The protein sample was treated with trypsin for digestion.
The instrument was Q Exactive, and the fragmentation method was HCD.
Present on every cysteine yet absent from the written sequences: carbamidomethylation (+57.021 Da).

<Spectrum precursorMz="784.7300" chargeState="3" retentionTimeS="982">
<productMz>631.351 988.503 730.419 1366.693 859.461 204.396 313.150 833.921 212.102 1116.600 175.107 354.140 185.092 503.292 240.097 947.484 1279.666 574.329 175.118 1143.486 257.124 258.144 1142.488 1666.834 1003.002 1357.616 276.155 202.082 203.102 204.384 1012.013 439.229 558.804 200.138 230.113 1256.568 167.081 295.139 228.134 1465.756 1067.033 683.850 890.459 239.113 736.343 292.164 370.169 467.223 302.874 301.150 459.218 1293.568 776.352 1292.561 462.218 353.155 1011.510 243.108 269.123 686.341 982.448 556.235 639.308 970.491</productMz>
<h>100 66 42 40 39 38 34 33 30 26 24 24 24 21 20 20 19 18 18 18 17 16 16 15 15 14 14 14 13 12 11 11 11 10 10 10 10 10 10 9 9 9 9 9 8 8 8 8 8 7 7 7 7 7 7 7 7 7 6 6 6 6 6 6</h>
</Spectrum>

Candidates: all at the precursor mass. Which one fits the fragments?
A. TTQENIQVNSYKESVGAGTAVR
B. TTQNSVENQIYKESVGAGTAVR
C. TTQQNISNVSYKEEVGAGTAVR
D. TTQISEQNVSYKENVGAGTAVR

Which one? C, TTQQNISNVSYKEEVGAGTAVR.

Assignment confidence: very strong, 99%
Peak labels: 175.118 -> y1 +R, 503.292 -> y5, 574.329 -> y6 +A, 631.351 -> y7 +G, 730.419 -> y8 +V, 859.461 -> y9 +E, 988.503 -> y10 +E, 1116.600 -> y11 +K, 558.804 -> y11²⁺, 1279.666 -> y12 +Y, 1366.693 -> y13 +S, 683.850 -> y13²⁺, 1465.756 -> y14 +V, 1666.834 -> y16 +SN, 833.921 -> y16²⁺, 890.459 -> y17²⁺ +I, 947.484 -> y18²⁺ +N, 1011.510 -> y19²⁺ +Q, 203.102 -> b2 +TT, 459.218 -> b4 +QQ, 686.341 -> b6 +NI, 970.491 -> y10-H2O, 1003.002 -> y19-NH3²⁺, 1067.033 -> y20-NH3²⁺, 185.092 -> b2-H2O, 313.150 -> b3-H2O, 556.235 -> b5-NH3, 175.107 -> a2, 200.138 -> int. NI-CO, 202.082 -> int. SN, 212.102 -> int. TQ-H2O, 228.134 -> int. NI, 230.113 -> int. TQ, 243.108 -> int. QN, 257.124 -> int. QQ, 258.144 -> int. KE, 292.164 -> int. YK, 301.150 -> int. SNV, 1012.013 -> y19²⁺+i